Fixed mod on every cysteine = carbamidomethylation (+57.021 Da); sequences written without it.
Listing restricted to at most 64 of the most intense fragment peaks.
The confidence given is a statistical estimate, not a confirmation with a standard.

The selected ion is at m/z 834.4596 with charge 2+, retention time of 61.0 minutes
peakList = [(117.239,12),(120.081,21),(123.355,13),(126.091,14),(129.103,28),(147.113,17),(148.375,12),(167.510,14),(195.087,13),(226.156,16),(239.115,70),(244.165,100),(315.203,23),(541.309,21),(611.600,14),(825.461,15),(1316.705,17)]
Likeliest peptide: HTISK(ac)FLQENLAPK
Match probability: 90%
Lower-ranked matches: nothing close
Calculated mass: 1666.9043 Da; Precursor mass error: +0.2 ppm; Explained intensity: 72%; Precursor neutral mass: 1666.905 Da; Order not shown by the fragments: H1-T2, I3-L11
Peak labels: 147.113 y1; 244.165 y2; 315.203 y3; 239.115 b2; 129.103 y1-H2O; 226.156 y2-H2O; 825.461 parent-H2O^2+; 120.081 immonium F; 126.091 immonium K(ac)-NH3

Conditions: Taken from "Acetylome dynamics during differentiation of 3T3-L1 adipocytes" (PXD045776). Sample: Mus musculus. Sample conditions: strain: 3T3-L1; material: differentiating adipocyte cells; extract: acetyl-lysine peptide immunoaffinity enrichment. enzyme=trypsin. The spectra were recorded on Q Exactive HF.